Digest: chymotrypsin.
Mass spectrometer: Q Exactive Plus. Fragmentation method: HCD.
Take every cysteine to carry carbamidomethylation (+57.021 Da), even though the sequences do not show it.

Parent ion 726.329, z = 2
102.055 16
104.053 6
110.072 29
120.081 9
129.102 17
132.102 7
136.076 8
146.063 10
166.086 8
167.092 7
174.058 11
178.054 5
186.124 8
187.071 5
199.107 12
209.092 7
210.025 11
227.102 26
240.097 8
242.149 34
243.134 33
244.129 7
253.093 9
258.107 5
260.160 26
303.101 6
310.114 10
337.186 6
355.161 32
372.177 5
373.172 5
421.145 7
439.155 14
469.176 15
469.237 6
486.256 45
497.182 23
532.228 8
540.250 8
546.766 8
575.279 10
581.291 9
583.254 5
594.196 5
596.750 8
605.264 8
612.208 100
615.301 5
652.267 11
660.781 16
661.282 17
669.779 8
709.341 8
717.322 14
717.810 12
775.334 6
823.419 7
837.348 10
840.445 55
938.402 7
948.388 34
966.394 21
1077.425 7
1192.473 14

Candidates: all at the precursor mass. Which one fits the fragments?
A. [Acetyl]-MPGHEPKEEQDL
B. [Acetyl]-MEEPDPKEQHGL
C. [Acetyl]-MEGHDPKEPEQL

The answer is [Acetyl]-MEGHDPKEPEQL, option C.

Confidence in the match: confident, 99%
Ions assigned: 102.06 [E immonium], 104.05 [M immonium], 110.07 [H immonium], 132.10 [y(1)+], 146.06 [a(1)+], 174.06 [b(1)+], 187.07 [int(EG)], 199.11 [int(EP-CO)], 209.09 [int(EP-H2O)], 227.10 [int(EP)], 240.10 [int(EQ-H2O)], 242.15 [y(2)-H2O+], 243.13 [y(2)-NH3+], 253.09 [int(HD)], 258.11 [int(EQ)], 260.16 [y(2)+], 303.10 [b(2)+], 310.11 [int(GHD)], 355.16 [int(PEQ)], 372.18 [y(3)-NH3+], 439.16 [int(EGHD)], 486.26 [y(4)+], 497.18 [b(4)+], 532.23 [b(9)++], 546.77 [y(9)++], 575.28 [y(10)++], 581.29 [int(PKEPE)], 594.20 [b(5)-H2O+], 596.75 [b(10)++], 612.21 [b(5)+], 615.30 [y(5)+], 652.27 [b(11)-NH3++], 660.78 [b(11)++], 661.28 [b(11)++ 13C], 717.32 [precursor-H2O++], 717.81 [precursor-NH3++], 823.42 [y(7)-NH3+], 837.35 [b(7)+], 840.45 [y(7)+], 938.40 [a(8)+], 948.39 [b(8)-H2O+], 966.39 [b(8)+]